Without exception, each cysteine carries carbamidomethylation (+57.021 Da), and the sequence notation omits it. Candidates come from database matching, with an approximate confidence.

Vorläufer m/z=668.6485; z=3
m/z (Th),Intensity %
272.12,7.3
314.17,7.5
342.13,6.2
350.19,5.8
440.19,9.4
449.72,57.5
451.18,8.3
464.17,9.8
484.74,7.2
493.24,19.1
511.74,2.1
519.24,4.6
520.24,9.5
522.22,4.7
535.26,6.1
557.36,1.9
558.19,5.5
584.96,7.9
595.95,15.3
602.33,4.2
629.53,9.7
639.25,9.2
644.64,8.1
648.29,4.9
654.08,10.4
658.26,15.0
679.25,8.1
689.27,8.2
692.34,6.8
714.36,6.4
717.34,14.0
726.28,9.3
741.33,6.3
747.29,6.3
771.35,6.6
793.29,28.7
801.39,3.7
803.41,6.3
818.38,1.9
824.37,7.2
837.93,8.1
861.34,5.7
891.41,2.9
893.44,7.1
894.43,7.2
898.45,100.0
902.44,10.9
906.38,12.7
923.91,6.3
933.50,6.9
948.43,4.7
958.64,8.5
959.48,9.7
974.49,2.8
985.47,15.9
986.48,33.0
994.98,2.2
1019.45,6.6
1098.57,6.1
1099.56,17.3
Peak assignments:
ion	m/z
y6	714.36
y7 +S	801.39
y8 +P	898.45
y8++	449.72
y9 +S	985.47
y9++	493.24
y10 +L	1098.57
y15++	837.93
y16++ +E	902.44
b6	679.25
b7 +N	793.29
b8 +L	906.38
y16-H2O++	893.44
SPS internal	272.12
YENL internal	520.24
PSDMAH internal	639.25
Proposed sequence: AEEGYENLLSPSDMAHIK
Confidence: 99%
Other possibilities: -
Modified residues: none | Elemental formula: C86H134N22O31S | Backbone bonds with an ion: 9 of 17 | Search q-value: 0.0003 | From protein: Alpha-2-macroglobulin receptor-associated protein (Lrpap1, P55302) | Neutral mass: 2002.924 Da | Order not fixed by the main ion series: A1-E2, G4-E6, D13-K18

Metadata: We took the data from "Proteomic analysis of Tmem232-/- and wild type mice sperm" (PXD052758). Material from Mus musculus was analysed. The sample: material: sperm from caudal epididymis; time: 8 weeks old; multiplexed genotypes: Tmem232 knockout and wild type. The proteins had been digested by trypsin. The instrument in this experiment was timsTOF Pro. Multiply charged fragments may be listed at their singly charged m/z, since the data were charge-deconvoluted.